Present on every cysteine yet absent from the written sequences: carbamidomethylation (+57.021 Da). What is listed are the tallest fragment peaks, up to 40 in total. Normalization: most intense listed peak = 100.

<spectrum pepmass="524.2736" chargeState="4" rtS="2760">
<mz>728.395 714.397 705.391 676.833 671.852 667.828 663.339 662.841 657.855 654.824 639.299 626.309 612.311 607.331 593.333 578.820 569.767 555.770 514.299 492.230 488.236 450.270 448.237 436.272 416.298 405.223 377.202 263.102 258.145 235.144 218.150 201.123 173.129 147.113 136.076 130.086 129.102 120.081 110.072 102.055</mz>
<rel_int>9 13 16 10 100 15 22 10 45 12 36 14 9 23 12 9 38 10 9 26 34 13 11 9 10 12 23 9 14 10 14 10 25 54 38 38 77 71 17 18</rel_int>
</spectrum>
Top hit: (-17.03)-QLRKPRHQEGEIFDTEK
ID confidence: 0.99
Modified residues: cyclisation to pyroglutamate on the N-terminus | Chemical formula: C91H144N28O29 | Bond coverage: 9 of 16 | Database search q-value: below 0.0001 | Protein: Large ribosomal subunit protein eL6 (Rpl6, P47911) | Location: 229-245 | Protein's organism: Mus musculus | Observed mass: 2093.065 Da | Order taken from the database: Q1-H7, T15-E16
Explained peaks:
- b11(2+), 671.852
- y1-H2O, 129.102
- imm F, 120.081
- y1, 147.113
- y1-NH3, 130.086
- y5, 639.299
- y4, 492.230
- y3, 377.202
- b10(2+), 607.331
- b11-NH3(2+), 663.339
- imm E, 102.055
- imm H, 110.072
- y2-H2O, 258.145
- b7(2+), 450.270
- b10(3+), 405.223
- b11(3+), 448.237
- b11-H2O(2+), 662.841
- b9(2+), 578.820
- int. FD, 263.102
- b8(2+), 514.299
- b12(2+), 728.395

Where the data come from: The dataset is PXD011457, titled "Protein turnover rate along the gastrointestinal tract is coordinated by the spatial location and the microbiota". Sample from Mus musculus. The sample: fraction: SAX fraction pH 11. enzyme=trypsin. The fragments were produced by HCD.